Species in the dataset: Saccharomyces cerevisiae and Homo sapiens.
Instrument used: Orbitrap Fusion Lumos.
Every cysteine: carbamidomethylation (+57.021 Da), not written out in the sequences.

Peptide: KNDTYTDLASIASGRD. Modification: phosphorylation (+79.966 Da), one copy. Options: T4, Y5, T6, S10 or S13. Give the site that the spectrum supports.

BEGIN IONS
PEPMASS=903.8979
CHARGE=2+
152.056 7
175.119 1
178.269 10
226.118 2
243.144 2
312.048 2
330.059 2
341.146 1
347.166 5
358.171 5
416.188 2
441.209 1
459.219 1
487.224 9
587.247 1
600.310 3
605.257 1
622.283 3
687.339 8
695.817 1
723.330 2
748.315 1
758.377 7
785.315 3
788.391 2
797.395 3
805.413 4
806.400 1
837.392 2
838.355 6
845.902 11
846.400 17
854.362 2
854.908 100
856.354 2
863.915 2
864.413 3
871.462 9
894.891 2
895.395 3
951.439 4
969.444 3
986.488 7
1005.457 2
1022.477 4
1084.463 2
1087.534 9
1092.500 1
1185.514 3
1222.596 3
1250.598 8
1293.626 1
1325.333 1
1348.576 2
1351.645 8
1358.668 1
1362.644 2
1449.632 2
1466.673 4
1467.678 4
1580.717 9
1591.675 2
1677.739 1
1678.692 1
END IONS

Answer: S13 (KNDTYTDLASIAS(ph)GRD). Checked against b11 at 1222.596 and b12 at 1293.626: S13 fits, no fit for S10. The evidence from b7 at 838.355, b8 at 951.439 and b9 at 1022.477 fits S13 and not T6. With the modification on S13 there is a fit to b7 at 838.355, b8 at 951.439 and b9 at 1022.477; with it on Y5 there is not.

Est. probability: 99%
Peak annotations: 347.166 is y3; 785.315 is y7; 856.354 is y8; 969.444 is y9; 1084.463 is y10; 1185.514 is y11; 1348.576 is y12; 1449.632 is y13; 1678.692 is y15; 243.144 is b2; 358.171 is b3; 459.219 is b4; 622.283 is b5; 723.330 is b6; 838.355 is b7; 951.439 is b8; 1022.477 is b9; 1222.596 is b11; 1293.626 is b12; 416.188 is y4-98; 487.224 is y5-98; 600.310 is y6-98; 687.339 is y7-98; 758.377 is y8-98; 871.462 is y9-98; 986.488 is y10-98; 1087.534 is y11-98; 1250.598 is y12-98; 1351.645 is y13-98; 1466.673 is y14-98; 1580.717 is y15-98; 226.118 is b2-17; 341.146 is b3-17; 441.209 is b4-18; 605.257 is b5-17; 1005.457 is b9-17; 1362.644 is b13-98; 788.391 is b15-98(2+); 854.908 is precursor-98(2+); 894.891 is precursor-18(2+); 895.395 is precursor-18(2+) iso1; 1467.678 is y14-98 iso1